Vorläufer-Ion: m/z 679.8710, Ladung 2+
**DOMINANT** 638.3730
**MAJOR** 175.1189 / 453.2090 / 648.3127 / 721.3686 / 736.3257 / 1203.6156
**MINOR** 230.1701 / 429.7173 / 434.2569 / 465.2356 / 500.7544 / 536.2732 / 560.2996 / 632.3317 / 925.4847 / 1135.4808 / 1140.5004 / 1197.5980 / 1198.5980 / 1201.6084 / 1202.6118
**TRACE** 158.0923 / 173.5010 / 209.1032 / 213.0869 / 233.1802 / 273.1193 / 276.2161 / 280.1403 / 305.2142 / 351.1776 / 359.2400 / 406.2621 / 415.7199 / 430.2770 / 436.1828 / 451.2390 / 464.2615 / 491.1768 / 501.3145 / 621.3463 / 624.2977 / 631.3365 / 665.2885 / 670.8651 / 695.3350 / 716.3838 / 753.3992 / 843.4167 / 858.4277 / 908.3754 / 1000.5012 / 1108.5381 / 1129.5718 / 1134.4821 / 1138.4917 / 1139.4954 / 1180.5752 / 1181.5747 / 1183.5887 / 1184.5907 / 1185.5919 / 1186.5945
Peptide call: (+304.21)-EATDHAAALR
Conf.: very high, 99%
Also possible: none
Modified residues: a TMTpro tag on the N-terminus | Formula: C51[13C]7H96N16[15N]2O19 | Monoisotopic mass: 1357.7275 Da | Error: -0.0 ppm | Share of listed intensity explained: 43% | Cleavages seen: 8 of 9 | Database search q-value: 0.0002 | Source protein: Kazrin (Kazn, Q5FWS6) | Location: 219-228 | Protein's organism: Rattus norvegicus | Measured neutral mass: 1357.727 Da
Ions assigned: 158.0923 y(1)-NH3 | 175.1189 y(1) | 209.1032 HA internal | 280.1403 HAA internal | 305.2142 intact tag | 351.1776 HAAA internal | 359.2400 y(3) | 406.2621 a(1) | 429.7173 b(5) 2+ | 430.2770 y(4) | 434.2569 b(1) | 465.2356 b(6) 2+ | 500.7544 b(7) 2+ | 501.3145 y(5) | 536.2732 b(8) 2+ | 621.3463 y(6)-NH3 | 638.3730 y(6) | 670.8651 precursor-H2O 2+ | 721.3686 b(4) | 753.3992 y(7) | 858.4277 b(5) | 925.4847 y(9) | 1000.5012 b(7)

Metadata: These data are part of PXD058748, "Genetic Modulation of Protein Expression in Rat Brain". The sample was obtained from Rattus norvegicus. The enzyme used for digestion was trypsin. Precursors were fragmented using HCD; instrument: Orbitrap Fusion.